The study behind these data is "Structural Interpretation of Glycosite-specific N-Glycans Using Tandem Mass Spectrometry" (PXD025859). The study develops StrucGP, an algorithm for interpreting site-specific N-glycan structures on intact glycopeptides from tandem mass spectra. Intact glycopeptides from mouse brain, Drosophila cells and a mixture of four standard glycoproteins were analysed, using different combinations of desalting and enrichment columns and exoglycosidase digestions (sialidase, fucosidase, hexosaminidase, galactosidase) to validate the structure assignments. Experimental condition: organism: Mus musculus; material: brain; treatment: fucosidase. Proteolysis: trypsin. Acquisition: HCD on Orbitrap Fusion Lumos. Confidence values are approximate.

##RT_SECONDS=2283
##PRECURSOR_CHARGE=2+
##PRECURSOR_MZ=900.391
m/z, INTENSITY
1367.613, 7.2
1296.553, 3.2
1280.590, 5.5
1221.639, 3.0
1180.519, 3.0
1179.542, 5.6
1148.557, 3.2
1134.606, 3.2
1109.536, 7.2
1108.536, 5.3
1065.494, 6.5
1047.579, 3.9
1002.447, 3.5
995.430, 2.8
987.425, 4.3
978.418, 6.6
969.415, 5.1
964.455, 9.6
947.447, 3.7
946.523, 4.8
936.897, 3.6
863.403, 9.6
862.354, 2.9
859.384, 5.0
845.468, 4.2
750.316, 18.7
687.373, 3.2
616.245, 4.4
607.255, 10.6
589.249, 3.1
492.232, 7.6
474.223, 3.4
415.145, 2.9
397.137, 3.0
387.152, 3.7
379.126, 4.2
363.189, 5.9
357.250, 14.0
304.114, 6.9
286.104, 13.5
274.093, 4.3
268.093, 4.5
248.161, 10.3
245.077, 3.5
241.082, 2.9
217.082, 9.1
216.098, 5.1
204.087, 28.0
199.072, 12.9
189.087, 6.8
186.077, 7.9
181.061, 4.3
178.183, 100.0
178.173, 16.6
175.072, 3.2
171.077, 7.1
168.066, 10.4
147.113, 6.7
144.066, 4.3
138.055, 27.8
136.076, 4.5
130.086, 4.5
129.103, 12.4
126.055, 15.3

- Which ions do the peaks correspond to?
  * 147.113 = y1 +K
* 248.161 = y2 +T
* 363.189 = y3 +D
* 492.232 = y4 +E
* 607.255 = y5 +D
* 750.316 = y6 +E[Methyl]
* 863.403 = y7 +I
* 964.455 = y8 +T
* 1065.494 = y9 +T
* 1179.542 = y10 +N
* 1280.590 = y11 +T
* 1367.613 = y12 +S
* 217.082 = b2 +ES
* 304.114 = b3 +S
* 129.103 = y1-H2O
* 130.086 = y1-NH3
* 474.223 = y4-H2O
* 589.249 = y5-H2O
* 199.072 = b2-H2O
* 286.104 = b3-H2O
* 415.145 = b4-H2O
* 189.087 = a2

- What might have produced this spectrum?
  ESSESTNTTIE[Methyl]DEDTK
Est. probability: 90%

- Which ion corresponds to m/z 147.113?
  The ion y1 gives the peak at m/z 147.113; it corresponds to the last residue (K), charge 1+.

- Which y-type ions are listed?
  y1, y2, y3, y4, y5, y6, y7, y8, y9, y10, y11 and y12.

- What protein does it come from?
  Calcium/calmodulin-dependent protein kinase type II subunit alpha (CAMK2A, Q9UQM7, Homo sapiens), residues 329 to 344 (other genes whose proteins hold it: 5).

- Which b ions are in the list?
  b2 and b3.